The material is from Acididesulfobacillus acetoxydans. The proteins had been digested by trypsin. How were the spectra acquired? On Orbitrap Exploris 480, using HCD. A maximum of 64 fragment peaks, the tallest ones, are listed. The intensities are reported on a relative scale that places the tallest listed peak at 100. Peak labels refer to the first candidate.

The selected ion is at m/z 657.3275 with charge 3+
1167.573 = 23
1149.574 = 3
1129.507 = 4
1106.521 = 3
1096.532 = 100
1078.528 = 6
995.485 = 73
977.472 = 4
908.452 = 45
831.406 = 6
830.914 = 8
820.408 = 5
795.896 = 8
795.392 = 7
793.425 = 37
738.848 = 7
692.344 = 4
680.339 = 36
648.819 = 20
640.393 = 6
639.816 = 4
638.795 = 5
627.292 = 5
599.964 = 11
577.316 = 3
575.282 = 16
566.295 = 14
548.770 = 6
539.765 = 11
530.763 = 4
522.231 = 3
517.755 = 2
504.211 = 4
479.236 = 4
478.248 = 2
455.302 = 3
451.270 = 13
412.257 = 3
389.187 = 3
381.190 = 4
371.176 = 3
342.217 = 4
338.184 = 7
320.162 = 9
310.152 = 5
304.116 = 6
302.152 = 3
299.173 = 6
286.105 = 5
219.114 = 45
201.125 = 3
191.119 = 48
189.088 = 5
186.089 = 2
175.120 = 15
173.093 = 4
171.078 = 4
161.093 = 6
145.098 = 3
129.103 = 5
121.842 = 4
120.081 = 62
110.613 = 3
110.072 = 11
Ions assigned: 120.081 -> imm F | 175.120 -> y(1)+ | 110.072 -> imm H | 599.964 -> y(16)+++ | 830.914 -> y(15)++ | 795.896 -> y(14)++ 13C | 795.392 -> y(14)++ | 738.848 -> y(13)++ | 820.408 -> y(7)+ | 638.795 -> y(11)++ | 310.152 -> b(3)+ | 479.236 -> y(8)++ | 173.093 -> b(2)+ | 692.344 -> y(6)+ | 381.190 -> b(4)+ | 639.816 -> b(12)++ | 1129.507 -> y(10)+ | 145.098 -> a(2)+ | 577.316 -> y(5)+ | 478.248 -> y(4)+
Possible sequences:
#1 ATHALSIFGDHQDVMATR (99%)
PTMs: none | Molecular formula: C84H132N26O27S | Share of listed intensity explained: 22% | Backbone bonds with an ion: 12 of 17 | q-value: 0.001 | Cleavage: one end was not made by the enzyme | Order taken from the database: A1-T2, S6-I7, G9-D10, M15-T17